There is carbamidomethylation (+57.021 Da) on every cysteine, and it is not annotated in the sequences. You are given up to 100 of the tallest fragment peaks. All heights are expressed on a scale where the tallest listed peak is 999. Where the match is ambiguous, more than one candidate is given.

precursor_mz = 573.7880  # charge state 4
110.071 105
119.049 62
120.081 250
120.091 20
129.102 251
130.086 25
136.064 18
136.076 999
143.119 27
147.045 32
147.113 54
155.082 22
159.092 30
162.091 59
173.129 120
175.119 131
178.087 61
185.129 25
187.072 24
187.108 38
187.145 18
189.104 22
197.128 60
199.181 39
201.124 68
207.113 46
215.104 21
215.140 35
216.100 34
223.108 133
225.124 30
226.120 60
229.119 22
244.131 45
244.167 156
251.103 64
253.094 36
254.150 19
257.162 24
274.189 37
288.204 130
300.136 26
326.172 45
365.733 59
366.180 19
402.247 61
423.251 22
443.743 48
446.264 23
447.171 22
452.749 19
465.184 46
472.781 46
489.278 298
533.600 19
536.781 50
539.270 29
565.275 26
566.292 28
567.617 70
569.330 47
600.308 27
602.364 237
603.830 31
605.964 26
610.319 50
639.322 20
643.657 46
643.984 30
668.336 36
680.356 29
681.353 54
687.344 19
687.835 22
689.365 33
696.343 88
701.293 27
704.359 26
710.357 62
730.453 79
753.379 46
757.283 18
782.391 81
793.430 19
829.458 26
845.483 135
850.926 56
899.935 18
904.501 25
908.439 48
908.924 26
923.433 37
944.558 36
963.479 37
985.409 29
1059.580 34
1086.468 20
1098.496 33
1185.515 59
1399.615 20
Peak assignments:
- y1 +R, 175.12
- y2 +V, 274.19
- y4 +GA, 402.25
- y5 +S, 489.28
- y6 +L, 602.36
- y7 +K, 730.45
- y7^2, 365.73
- y8 +D, 845.48
- y8^2, 423.25
- y9 +V, 944.56
- y9^2, 472.78
- y10 +D, 1059.58
- y11^2 +F, 603.83
- y13^2 +GN, 689.37
- y15^2 +GE, 782.39
- y16^2 +H, 850.93
- y16^3, 567.62
- y17^2 +D, 908.44
- y17^3, 605.96
- y18^3 +L, 643.66
- y19^3 +L, 681.35
- y20^3 +S, 710.36
- b2 +YS, 251.10
- y2-17, 257.16
- y13-18^2, 680.36
- y17-17^2, 899.94
- a2, 223.11
- internal SL-28, 173.13
- internal GE, 187.07
- internal DV-28, 187.11
- internal SL, 201.12
- internal DV, 215.10
- internal SGA, 216.10
- internal LD, 229.12
- internal DK, 244.13
- internal DH, 253.09
- internal LDH, 366.18
- H immonium, 110.07
- F immonium, 120.08
- Y immonium, 136.08
Top candidate: YSLLDHGEGNFDVDKLSGAVR
Confidence: confident
Modified residues: none
Theoretical neutral mass: 2291.1182 Da
Precursor error: +2.0 ppm
Matched intensity: 60%
From protein: Protocadherin Fat 1 (FAT1, Q14517)
Order taken from the database: G7-E8, G9-N10, G18-A19

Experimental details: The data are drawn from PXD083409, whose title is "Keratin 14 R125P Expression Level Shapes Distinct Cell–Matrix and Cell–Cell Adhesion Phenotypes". The specimen is from Homo sapiens. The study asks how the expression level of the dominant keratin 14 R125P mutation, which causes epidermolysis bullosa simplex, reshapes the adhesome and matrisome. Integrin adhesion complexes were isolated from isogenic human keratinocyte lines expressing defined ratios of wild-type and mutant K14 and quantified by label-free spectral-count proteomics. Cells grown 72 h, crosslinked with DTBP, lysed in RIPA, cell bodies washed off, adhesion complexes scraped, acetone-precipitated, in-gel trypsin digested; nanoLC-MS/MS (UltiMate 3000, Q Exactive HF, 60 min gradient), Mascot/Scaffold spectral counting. The sample: material: integrin adhesion complexes from keratinocytes; time: 72 h culture; extract: DTBP-crosslinked integrin adhesion complex isolation, in-gel trypsin digestion. For digestion, trypsin was used. For these measurements the instrument was Q Exactive HF.